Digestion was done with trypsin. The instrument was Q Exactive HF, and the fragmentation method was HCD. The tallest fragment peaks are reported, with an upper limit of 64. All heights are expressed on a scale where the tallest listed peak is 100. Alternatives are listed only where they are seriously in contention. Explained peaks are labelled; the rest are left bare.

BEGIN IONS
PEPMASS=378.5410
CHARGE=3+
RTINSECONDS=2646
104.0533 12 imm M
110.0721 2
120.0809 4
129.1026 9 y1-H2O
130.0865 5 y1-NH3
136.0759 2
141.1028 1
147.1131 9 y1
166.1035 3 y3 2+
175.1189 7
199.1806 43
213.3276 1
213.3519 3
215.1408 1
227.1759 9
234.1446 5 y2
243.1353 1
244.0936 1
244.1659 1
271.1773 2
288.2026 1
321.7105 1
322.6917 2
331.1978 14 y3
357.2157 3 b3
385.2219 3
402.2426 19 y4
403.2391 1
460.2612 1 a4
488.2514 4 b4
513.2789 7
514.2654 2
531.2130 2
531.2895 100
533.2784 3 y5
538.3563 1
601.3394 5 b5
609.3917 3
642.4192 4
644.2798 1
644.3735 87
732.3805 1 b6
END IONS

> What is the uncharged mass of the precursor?
1132.601 Da, found by subtracting 1.00728 from the m/z and multiplying the difference by 3.

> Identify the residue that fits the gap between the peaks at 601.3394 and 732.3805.
The step is 131.0411; methionine (M) has residue mass 131.0405 and matches it.

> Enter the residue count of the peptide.
10 residues long.

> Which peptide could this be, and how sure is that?
1) KVEMLMAPSK 0.99